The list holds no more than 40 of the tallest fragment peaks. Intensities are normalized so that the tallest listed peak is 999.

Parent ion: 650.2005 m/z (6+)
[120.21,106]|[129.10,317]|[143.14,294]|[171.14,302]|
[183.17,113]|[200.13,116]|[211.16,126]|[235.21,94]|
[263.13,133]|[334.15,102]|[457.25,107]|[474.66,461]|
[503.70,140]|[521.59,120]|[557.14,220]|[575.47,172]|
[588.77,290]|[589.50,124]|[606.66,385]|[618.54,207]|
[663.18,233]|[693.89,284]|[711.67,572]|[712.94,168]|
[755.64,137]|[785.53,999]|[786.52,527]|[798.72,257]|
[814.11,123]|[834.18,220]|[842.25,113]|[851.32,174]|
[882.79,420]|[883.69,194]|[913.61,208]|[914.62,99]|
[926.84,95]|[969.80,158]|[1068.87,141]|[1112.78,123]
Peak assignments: 575.47 (y5+); 785.53 (y7+ +PL); 913.61 (y8+ +K); 521.59 (y9++ +K); 1112.78 (y10+ +A); 557.14 (y10++); 606.66 (y11++ +V); 663.18 (y12++ +L); 711.67 (y13++ +P); 798.72 (y15++ +SS); 834.18 (y16++ +A); 882.79 (y17++ +P); 969.80 (y19++ +SS); 1068.87 (y21++ +PT); 712.94 (y21+++); 171.14 (b2+ +VA); 143.14 (a2+); 457.25 (y4-NH3+ or y8++); 120.21 (immonium F); 786.52 (y7+ isotope); 914.62 (y8+ isotope)
Interpretation: VAFDPEQKPLHGVLKTPTSSPASSPLVAKKPLTTTPR - 90%
Mods: none
Formula: C176H291N47O52
Calculated monoisotopic mass: 3895.1571 Da
Intensity explained: 64%
Bond coverage: 14 of 36
Neutral mass: 3895.159 Da
Order not fixed by the main ion series: V1-A2, F3-T16, P17-T18, P31-L32, T33-R37

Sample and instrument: Sample source (organism): Homo sapiens. Sample conditions: strain: HEK293T; material: cells; extract: GFP-Trap immunoprecipitate, on-bead tryptic digest. The sample was digested using trypsin. Spectra were recorded on Orbitrap Fusion using HCD fragmentation. MS2 resolution: low (0.5 m/z tolerance).